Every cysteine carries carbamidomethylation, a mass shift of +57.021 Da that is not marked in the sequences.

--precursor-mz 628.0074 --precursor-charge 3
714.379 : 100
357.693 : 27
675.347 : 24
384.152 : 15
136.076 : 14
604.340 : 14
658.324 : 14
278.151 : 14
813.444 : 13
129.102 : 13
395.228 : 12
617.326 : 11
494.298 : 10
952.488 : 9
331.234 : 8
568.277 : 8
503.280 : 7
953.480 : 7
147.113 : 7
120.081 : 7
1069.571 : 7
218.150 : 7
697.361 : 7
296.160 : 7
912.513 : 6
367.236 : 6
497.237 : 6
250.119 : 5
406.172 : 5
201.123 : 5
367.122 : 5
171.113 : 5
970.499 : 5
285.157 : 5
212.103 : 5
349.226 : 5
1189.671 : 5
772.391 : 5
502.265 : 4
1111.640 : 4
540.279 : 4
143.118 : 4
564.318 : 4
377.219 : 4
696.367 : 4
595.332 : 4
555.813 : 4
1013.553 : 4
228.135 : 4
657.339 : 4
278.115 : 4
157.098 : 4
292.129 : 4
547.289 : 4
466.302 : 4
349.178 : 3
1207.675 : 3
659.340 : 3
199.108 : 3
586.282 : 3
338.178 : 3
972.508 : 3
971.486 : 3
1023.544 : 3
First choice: VGINYQPPTVVPNGDLAK, 99%
Modifications: none
Elemental formula: C85H136N22O26
Precursor mass error: +0.4 ppm
Residues the ladder does not order: V1-G2, I3-Y5, G14-D15
Interpreted peaks: 147.113 -> y1 +K, 218.150 -> y2 +A, 331.234 -> y3 +L, 503.280 -> y5 +GD, 617.326 -> y6 +N, 714.379 -> y7 +P, 357.693 -> y7 2+, 813.444 -> y8 +V, 912.513 -> y9 +V, 1013.553 -> y10 +T, 555.813 -> y11 2+ +P, 1207.675 -> y12 +P, 604.340 -> y12 2+, 157.098 -> b2 +VG, 547.289 -> b5 +INY, 675.347 -> b6 +Q, 772.391 -> b7 +P, 970.499 -> b9 +PT, 1069.571 -> b10 +V, 201.123 -> y2-NH3, 696.367 -> y7-H2O, 697.361 -> y7-NH3, 349.178 -> y7-NH3 2+, 1189.671 -> y12-H2O, 595.332 -> y12-H2O 2+, 657.339 -> b6-H2O, 658.324 -> b6-NH3, 952.488 -> b9-H2O, 953.480 -> b9-NH3, 129.102 -> a2, 143.118 -> internal GI-CO, 171.113 -> internal GI, 199.108 -> internal PT, 212.103 -> internal PN, 228.135 -> internal IN, 250.119 -> internal NY-CO, 278.115 -> internal NY, 278.151 -> internal PPT-H2O, 285.157 -> internal GIN, 292.129 -> internal YQ, 296.160 -> internal PPT, 384.152 -> internal PNGD, 395.228 -> internal PPTV, 406.172 -> internal NYQ, 494.298 -> internal PPTVV, 497.237 -> internal PNGDL, 568.277 -> internal PNGDLA, 136.076 -> Imm-Y

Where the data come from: The enzyme used for digestion was trypsin. The instrument in this experiment was Q Exactive HF.